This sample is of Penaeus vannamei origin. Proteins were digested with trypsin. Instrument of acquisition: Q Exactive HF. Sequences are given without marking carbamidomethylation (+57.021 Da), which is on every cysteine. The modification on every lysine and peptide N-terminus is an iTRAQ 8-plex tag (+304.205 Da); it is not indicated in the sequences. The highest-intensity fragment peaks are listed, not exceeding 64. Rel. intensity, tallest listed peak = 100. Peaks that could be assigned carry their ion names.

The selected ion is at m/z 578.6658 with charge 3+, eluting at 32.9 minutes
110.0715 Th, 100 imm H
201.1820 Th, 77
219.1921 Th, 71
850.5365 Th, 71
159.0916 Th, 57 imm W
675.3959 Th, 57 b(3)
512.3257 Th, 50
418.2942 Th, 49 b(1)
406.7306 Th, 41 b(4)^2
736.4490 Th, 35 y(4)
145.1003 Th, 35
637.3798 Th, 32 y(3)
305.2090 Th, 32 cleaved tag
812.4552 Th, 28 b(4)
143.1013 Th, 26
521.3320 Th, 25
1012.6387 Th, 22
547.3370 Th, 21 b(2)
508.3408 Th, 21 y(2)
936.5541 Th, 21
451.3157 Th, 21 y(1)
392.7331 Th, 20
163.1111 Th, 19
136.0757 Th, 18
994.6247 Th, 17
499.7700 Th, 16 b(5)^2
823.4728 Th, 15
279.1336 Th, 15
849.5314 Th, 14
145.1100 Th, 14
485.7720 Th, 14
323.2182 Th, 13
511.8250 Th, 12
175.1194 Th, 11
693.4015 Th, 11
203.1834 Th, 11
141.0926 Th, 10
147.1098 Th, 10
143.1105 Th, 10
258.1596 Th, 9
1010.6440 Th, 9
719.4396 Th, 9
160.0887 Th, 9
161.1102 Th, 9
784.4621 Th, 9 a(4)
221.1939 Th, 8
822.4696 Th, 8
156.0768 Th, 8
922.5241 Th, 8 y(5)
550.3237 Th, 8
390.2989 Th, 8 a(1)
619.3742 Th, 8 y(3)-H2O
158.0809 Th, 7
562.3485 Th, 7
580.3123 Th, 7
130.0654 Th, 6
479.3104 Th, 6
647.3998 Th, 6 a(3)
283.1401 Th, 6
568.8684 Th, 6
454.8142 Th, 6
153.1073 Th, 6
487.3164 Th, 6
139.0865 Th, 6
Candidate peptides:
1) IEQHWVEGK, high
Elemental formula: C65[13C]14H124N20[15N]2O21
Precursor error: +2.0 ppm
Explained intensity: 41%
Bond coverage: 8 of 8
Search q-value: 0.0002
Precursor neutral mass: 1732.976 Da
Stretches of unproven order: none